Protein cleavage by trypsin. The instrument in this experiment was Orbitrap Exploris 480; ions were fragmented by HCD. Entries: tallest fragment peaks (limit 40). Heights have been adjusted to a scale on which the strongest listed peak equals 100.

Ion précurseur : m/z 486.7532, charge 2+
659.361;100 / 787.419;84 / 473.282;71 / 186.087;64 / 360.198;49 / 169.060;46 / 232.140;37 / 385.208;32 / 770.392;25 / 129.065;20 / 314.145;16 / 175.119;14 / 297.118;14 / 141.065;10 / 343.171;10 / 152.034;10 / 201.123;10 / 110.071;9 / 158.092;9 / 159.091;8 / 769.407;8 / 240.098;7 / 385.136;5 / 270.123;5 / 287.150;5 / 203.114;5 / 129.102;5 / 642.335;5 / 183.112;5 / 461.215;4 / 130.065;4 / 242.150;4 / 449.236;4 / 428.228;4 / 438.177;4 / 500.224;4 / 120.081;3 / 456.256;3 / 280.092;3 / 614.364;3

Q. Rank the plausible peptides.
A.
1. GQQWLQGR: 0.99

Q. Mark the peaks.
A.
y1: 175.119
y2: 232.140
y3: 360.198
y4: 473.282
y5: 659.361
y6: 787.419
b2: 186.087
b3: 314.145
b4: 500.224
y3-17: 343.171
y4-17: 456.256
y5-17: 642.335
y6-17: 770.392
b2-17: 169.060
b3-17: 297.118
a2: 158.092
int. LQ: 242.150
int. QWL: 428.228
immonium W: 159.091

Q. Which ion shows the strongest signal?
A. m/z 659.361 is due to y5, that is, the last 5 residues (WLQGR), charge 1+.

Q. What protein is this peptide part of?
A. Cruciferin CRU4 (CRU4, P33522, Brassica napus), residues 200 to 207; the same sequence is also encoded elsewhere (other genes: 5).